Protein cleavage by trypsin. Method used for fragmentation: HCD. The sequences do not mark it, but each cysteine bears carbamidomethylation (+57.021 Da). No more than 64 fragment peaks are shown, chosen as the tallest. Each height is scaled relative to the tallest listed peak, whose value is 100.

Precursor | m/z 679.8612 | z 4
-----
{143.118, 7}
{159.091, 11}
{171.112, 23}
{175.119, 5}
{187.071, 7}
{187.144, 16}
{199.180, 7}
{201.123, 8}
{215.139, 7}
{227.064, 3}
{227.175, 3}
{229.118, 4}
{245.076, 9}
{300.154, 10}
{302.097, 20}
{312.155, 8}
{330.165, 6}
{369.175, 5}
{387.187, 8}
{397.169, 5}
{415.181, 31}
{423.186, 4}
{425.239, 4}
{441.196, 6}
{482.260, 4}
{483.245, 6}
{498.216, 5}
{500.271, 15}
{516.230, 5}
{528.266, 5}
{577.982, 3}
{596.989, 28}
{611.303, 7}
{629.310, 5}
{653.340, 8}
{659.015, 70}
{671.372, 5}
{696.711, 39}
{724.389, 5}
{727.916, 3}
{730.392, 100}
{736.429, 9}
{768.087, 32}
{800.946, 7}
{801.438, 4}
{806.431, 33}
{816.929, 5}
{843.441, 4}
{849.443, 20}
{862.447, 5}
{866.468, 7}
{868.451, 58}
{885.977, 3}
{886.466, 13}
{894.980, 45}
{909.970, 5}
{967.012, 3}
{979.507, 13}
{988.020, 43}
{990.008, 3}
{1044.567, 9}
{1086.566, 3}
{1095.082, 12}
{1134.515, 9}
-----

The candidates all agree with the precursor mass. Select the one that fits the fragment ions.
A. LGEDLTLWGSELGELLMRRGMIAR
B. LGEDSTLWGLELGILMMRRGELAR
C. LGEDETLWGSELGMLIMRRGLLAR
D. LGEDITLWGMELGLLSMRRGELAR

LGEDITLWGMELGLLSMRRGELAR, labeled D. Ion types: b and y; matched: 20 for A, 9 for B, 8 for C and 23 for D.

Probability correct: 0.99
Interpreted peaks:
143.118  a2
159.091  W immonium
171.112  b2
175.119  y1
187.071  int. GE
187.144  int. IT-CO
199.180  int. LL-CO
201.123  int. LS
215.139  int. IT
227.064  int. ED-H2O
227.175  int. LL
229.118  int. DI
245.076  int. ED
300.154  b3
302.097  int. GED
312.155  int. DIT-H2O
330.165  int. DIT
387.187  a4
397.169  b4-H2O
415.181  b4
500.271  a5
528.266  b5
577.982  y15+++
596.989  y16+++
611.303  b6-H2O
629.310  b6
659.015  y17+++
671.372  y12-NH3++
696.711  y18+++
724.389  b7-H2O
727.916  y13-NH3++
730.392  y19+++
736.429  y13++
768.087  y20+++
800.946  y14++
806.431  y21+++
849.443  y22+++
866.468  y15++
868.451  y23+++
885.977  y16-H2O++
886.466  y16-NH3++
894.980  y16++
979.507  y17-NH3++
988.020  y17++
1044.567  y18++
1086.566  b19++
1095.082  y19++